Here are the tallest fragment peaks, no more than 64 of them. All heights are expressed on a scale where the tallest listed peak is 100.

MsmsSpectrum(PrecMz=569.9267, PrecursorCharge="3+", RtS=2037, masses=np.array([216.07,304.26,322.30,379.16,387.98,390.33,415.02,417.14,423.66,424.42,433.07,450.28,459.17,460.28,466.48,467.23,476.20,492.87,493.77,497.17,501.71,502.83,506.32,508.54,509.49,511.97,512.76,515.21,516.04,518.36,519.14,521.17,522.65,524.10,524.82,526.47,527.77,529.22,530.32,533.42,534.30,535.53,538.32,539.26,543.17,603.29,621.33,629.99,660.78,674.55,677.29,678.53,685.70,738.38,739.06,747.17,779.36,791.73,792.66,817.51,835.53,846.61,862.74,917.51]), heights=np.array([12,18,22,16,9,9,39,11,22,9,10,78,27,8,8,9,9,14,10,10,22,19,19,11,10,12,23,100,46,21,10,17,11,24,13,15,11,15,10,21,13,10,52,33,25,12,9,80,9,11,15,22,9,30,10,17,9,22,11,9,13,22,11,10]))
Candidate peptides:
1) SQGGGDD(cam)TAANNIQFR	0.50
2) SQGGGD(cam)DTAANNIQFR	0.35
3) (cam)-SQGGGDDTAANNIQFR	0.05
Protein's organism: Gallus gallus
What each peak is, assuming the first: b2 216.07; y2-H2O 304.26; y2 322.30; b9-H2O(2+) 415.02; y3 450.28; b13(2+) 629.99; y5 677.29; y14(2+) 747.17; y7 862.74; b10 917.51

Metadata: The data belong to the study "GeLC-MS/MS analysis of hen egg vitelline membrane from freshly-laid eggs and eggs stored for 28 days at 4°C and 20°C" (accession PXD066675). Sample source (organism): Gallus gallus. The sample: strain: Lohmann Tradition laying hens; material: egg vitelline membrane; time: 28 days storage; treatment: storage at 20 °C. Cleaved with trypsin. MS instrument: LTQ Orbitrap Velos. Fragment tolerance: 0.5 m/z.